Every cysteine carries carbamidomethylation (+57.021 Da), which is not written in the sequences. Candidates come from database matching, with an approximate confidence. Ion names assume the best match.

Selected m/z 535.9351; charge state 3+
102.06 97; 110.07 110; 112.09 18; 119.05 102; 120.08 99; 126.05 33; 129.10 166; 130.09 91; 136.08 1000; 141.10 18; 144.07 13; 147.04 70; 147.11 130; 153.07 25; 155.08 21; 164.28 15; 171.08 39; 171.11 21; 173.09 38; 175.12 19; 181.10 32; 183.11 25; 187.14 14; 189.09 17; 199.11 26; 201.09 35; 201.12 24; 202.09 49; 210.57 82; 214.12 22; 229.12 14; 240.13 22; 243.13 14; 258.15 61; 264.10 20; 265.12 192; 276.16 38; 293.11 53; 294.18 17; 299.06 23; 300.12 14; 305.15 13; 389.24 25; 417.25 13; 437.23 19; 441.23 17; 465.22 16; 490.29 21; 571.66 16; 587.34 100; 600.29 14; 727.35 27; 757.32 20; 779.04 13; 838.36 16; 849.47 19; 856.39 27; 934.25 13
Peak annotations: 147.11 (y1+), 276.16 (y2+), 389.24 (y3+), 490.29 (y4+), 587.34 (y5+), 294.18 (y5++), 849.47 (y7+), 293.11 (b2+), 757.32 (b6+), 129.10 (y1-H2O+), 130.09 (y1-NH3+), 258.15 (y2-H2O+), 265.12 (a2+), 171.11 (int(PT-CO)), 181.10 (int(PT-H2O)), 199.11 (int(PT)), 201.12 (int(EV-CO)), 214.12 (int(VN)), 229.12 (int(EV)), 243.13 (int(LE)), 441.23 (int(PTLE)), 465.22 (int(VNNH)), 102.06 (imm(E)), 110.07 (imm(H)), 136.08 (imm(Y))
Possible sequences:
- YEVNNHYVPTLEK - firm
Chemical formula: C73H108N18O23
Theoretical neutral mass: 1604.7835 Da
Precursor error: -0.0 ppm
Matched intensity: 70%
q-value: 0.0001
Protein match: CTP synthase (pyrG, Q0KCE5)
Protein positions: 474-486
Species: Cupriavidus necator
Measured neutral mass: 1604.783 Da
Order taken from the database: Y1-E2, V3-H6, Y7-V8

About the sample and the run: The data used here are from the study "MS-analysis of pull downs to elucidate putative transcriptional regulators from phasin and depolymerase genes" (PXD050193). Sample origin: Cupriavidus necator H16. The sample: strain: Re2058/pCB113 (derived from H16); material: promoter pull-down eluate from crude protein extract; medium: mineral salts medium with canola oil and urea; treatment: promoter DNA pull-down. The proteins underwent trypsin digestion. Instrument for these spectra: Q Exactive HF. Fragment m/z values are singly charged equivalents where a charge could be assigned, and as recorded otherwise.